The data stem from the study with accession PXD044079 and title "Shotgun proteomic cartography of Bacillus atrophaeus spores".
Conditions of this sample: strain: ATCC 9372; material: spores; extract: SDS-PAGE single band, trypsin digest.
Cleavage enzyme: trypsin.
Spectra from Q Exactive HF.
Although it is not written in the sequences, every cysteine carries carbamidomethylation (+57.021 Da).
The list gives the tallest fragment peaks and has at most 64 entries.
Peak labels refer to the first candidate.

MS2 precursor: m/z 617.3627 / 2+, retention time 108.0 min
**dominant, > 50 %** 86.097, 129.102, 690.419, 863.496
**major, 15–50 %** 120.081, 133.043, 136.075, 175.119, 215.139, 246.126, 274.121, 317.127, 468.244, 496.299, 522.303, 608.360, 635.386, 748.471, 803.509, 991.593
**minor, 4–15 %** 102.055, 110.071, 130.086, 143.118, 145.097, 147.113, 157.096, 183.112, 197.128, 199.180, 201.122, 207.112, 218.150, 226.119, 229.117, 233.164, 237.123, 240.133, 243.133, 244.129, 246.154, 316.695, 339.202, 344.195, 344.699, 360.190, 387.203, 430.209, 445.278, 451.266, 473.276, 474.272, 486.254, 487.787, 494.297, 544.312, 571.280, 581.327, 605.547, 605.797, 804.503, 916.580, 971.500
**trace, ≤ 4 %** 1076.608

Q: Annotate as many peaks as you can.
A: 175.12 -> y1, 451.27 -> y3, 522.30 -> y4, 635.39 -> y5, 748.47 -> y6, 863.50 -> y7, 991.59 -> y8, 496.30 -> y8^2, 243.13 -> b2, 486.25 -> b4, 487.79 -> y8-NH3^2, 468.24 -> b4-H2O, 581.33 -> b5-H2O, 102.06 -> a1, 215.14 -> a2, 608.36 -> p-H2O^2, 201.12 -> internal DI-CO, 229.12 -> internal DI, 244.13 -> internal KD, 86.10 -> L/I immonium, 136.08 -> Y immonium

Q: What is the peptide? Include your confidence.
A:
1. EIKDILAYLR - confident